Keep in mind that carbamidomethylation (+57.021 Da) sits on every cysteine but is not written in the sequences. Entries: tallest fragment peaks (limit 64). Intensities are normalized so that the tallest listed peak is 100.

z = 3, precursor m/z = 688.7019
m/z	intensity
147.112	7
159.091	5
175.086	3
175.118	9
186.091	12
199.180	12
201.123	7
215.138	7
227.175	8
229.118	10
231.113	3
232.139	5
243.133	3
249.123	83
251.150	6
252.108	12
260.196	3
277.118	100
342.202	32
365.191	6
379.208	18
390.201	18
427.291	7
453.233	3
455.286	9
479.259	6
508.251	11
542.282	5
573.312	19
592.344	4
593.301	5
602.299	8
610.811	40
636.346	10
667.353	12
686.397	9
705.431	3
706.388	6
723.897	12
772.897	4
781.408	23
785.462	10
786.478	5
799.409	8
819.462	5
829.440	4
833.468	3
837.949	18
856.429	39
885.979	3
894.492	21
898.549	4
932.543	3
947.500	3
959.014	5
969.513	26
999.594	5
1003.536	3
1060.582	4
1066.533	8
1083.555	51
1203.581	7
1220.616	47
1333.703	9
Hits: {"FELLDLIHNLGYKEFGR": "confident, 99%"}
PTMs: none
Elemental formula: C97H146N24O26
Calculated mass: 2063.0840 Da
Matched intensity: 84%
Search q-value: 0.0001
Fragment annotation:
y1 175.118
internal LL-CO 199.180
internal LD-CO 201.123
internal EL-CO 215.138
internal LL 227.175
internal LD 229.118
y2 232.139
internal EL 243.133
a2 249.123
internal IH 251.150
internal HN 252.108
b2 277.118
internal LLD 342.202
internal IHN 365.191
y3 379.208
b3 390.201
internal LLDL 455.286
internal DLIH 479.259
y4 508.251
y9++ 542.282
y10-NH3++ 602.299
y10++ 610.811
y5 636.346
y11++ 667.353
y12++ 723.897
y13-NH3++ 772.897
y13++ 781.408
y6 799.409
y14-NH3++ 829.440
y14++ 837.949
y7 856.429
y15-NH3++ 885.979
y15++ 894.492
y16++ 959.014
y8 969.513
y9-NH3 1066.533
y9 1083.555
y10-NH3 1203.581
y10 1220.616
y11 1333.703

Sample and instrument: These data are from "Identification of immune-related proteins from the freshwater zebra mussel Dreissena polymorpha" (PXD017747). Origin (species): Dreissena polymorpha. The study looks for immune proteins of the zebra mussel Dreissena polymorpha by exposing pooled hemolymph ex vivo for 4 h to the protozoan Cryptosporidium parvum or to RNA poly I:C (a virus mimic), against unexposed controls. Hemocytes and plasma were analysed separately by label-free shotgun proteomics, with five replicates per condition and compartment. Protein cleavage by trypsin. The instrument was Q Exactive HF.